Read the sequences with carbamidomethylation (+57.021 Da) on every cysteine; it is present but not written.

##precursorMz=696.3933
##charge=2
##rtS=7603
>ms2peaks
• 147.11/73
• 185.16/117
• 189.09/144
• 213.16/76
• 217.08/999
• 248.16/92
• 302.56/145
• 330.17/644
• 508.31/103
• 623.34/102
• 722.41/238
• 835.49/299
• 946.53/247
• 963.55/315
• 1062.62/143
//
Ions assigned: [(147.11, "y1+ +K"), (248.16, "y2+ +T"), (508.31, "y4+ +LF"), (623.34, "y5+ +D"), (722.41, "y6+ +V"), (835.49, "y7+ +I"), (963.55, "y8+ +Q"), (1062.62, "y9+ +V"), (217.08, "b2+ +SE"), (330.17, "b3+ +L"), (946.53, "y8-NH3+"), (189.09, "a2+"), (185.16, "LV-CO internal"), (213.16, "LV internal")]
Candidate peptides:
1. SELVQIVDLFTK - 0.99
Elemental formula: C64H106N14O20 | Precursor error: +0.9 ppm | Bonds covered: 9 of 11 | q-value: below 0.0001

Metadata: The biological source of the sample is Microbacterium sp. Proteolysis: trypsin. MS instrument: Q Exactive HF.